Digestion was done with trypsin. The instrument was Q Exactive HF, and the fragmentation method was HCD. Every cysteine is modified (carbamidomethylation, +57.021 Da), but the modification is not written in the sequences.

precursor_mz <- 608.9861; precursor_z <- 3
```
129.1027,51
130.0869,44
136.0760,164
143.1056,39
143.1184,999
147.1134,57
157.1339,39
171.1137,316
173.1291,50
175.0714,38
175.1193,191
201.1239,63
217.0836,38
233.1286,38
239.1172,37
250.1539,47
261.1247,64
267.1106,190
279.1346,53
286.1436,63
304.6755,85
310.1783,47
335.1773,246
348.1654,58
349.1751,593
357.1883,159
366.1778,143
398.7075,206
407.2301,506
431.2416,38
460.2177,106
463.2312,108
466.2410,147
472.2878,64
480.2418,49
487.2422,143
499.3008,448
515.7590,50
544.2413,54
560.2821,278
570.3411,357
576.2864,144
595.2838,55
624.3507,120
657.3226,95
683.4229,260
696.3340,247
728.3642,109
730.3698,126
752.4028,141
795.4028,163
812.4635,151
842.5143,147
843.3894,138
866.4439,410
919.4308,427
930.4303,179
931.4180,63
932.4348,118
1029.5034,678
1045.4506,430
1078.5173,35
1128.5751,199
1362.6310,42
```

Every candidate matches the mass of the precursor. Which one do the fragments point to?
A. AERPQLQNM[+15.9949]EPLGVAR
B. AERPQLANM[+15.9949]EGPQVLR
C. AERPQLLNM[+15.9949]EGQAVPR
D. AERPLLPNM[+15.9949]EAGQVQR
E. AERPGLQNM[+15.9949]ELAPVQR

The answer is E. Matched fragment ions of the b and y series: 2 for A, 2 for B, 3 for C, 2 for D and 10 for E.

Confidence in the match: 0.99
Assignments: 175.1193 y1 | 250.1539 y4²⁺ | 357.1883 b3 | 499.3008 y4 | 570.3411 y5 | 624.3507 b6 | 683.4229 y6 | 752.4028 b7 | 812.4635 y7 | 866.4439 b8
Likely co-fragmented peptide: HEVPPHVYAVTEGAYR, charge 3, m/z 608.97; its peaks: 267.1106 b2 | 366.1778 b3 | 463.2312 b4 | 466.2410 y4 | 560.2821 b5 | 595.2838 y5 | 696.3340 y6 | 795.4028 y7 | 1029.5034 y9 | 1128.5751 y10